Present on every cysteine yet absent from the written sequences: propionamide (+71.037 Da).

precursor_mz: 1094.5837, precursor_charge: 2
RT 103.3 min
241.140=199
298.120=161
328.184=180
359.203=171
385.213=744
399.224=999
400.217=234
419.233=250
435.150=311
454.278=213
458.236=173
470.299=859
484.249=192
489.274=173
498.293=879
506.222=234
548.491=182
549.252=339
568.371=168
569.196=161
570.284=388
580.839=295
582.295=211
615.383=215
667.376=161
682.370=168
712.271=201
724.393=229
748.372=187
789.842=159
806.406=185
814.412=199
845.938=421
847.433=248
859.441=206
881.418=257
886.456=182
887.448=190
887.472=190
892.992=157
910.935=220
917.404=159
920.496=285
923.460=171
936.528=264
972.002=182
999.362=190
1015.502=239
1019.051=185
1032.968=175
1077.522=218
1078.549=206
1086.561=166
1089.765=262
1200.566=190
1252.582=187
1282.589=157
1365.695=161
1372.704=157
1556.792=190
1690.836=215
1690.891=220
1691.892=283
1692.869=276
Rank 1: VELGVPEVLMFETEDLVLR
Chance of being right: 90%
Close rivals: none in contention
Formula: C99H162N22O31S; Calculated mass: 2187.1497 Da; Error: +1.4 ppm; Backbone bonds with an ion: 6 of 18; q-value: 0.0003; Neutral mass: 2187.153 Da; Residues the ladder does not order: V1-G4, P6-E7, M10-E14, D15-R19
Peak annotations: {"int(DLV)": 328.184, "b4": 399.224, "a5": 470.299, "b5": 498.293, "y5": 615.383, "b7": 724.393, "y14^2": 845.938, "y15-18^2": 886.456, "b9": 936.528, "y17-17^2": 972.002, "y11": 1365.695, "y14": 1690.891, "y14 iso1": 1691.892}

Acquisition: Source organism: Homo sapiens. Sample conditions: material: cerebral cortex; clinical group: chronic traumatic encephalopathy; extract: sarkosyl-insoluble fraction. Protease for the digest: trypsin. Measurements were performed with timsTOF Pro as the instrument.